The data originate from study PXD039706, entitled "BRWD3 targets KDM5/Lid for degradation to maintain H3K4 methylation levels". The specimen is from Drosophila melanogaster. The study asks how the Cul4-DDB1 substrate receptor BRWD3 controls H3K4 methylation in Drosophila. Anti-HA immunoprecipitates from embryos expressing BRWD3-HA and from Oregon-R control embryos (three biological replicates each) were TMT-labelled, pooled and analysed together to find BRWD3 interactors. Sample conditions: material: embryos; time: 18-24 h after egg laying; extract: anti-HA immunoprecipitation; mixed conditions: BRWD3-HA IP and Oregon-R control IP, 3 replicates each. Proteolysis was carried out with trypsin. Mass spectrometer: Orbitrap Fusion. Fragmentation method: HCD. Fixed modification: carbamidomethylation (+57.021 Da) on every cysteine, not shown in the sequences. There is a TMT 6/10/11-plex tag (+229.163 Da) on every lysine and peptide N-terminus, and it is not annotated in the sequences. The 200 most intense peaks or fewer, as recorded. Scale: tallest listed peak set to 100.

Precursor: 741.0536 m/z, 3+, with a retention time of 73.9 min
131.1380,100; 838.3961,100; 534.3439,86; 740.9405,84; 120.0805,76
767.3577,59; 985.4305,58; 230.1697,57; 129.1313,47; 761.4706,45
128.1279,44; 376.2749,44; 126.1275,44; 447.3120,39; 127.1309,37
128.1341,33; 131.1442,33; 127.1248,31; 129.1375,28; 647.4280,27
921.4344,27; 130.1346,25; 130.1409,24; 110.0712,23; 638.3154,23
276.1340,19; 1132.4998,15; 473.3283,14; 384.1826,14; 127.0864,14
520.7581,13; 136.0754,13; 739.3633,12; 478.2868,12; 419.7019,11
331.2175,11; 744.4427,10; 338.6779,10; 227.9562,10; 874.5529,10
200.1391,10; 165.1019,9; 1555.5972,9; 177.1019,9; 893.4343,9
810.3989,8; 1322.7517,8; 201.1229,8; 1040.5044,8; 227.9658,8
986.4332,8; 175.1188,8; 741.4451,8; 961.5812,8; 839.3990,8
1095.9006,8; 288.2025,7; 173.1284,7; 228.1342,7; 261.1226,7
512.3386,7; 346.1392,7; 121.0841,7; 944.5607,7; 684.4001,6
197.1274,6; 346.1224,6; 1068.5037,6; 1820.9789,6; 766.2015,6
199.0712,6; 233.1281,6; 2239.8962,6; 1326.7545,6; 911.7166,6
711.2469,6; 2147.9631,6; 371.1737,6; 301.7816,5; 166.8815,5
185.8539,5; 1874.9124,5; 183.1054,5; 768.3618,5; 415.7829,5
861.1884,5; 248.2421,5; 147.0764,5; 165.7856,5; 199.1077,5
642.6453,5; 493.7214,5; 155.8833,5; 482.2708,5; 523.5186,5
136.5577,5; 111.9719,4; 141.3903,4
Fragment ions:
  376.2749 y1 +K
  447.3120 y2 +A
  534.3439 y3 +S
  647.4280 y4 +L
  761.4706 y5 +N
  874.5529 y6 +L
  961.5812 y7 +S
  331.2175 b1 +T
  478.2868 b2 +F
  638.3154 b3 +C
  767.3577 b4 +E
  838.3961 b5 +A
  985.4305 b6 +M[+15.9949]
  1132.4998 b7 +F
  744.4427 y5-NH3
  944.5607 y7-NH3
  921.4344 b6-CH4SO
  1068.5037 b7-CH4SO
  739.3633 a4
  810.3989 a5
  173.1284 SL-CO internal
  200.1391 LN-CO internal
  201.1229 SL internal
  228.1342 LN internal
  276.1340 FQ internal
  120.0805 immonium F
  230.1697 intact tag
  126.1275 reporter ion
  127.1248 reporter ion
  127.1309 reporter ion
  128.1279 reporter ion
  128.1341 reporter ion
  129.1313 reporter ion
  129.1375 reporter ion
  130.1346 reporter ion
  130.1409 reporter ion
  131.1380 reporter ion
  131.1442 reporter ion
  121.0841 immonium F isotope
  768.3618 b4 isotope
  839.3990 b5 isotope
  986.4332 b6 isotope
Plausible peptides:
1) TFCEAM[+15.9949]FQSLNLSAK (0.99)
Elemental formula: C92[13C]8H159N21[15N]2O29S2
Theoretical neutral mass: 2220.1325 Da
Protein match: Myosin heavy chain 95F (jar, Q01989)
Organism: Drosophila melanogaster
Stretches of unproven order: none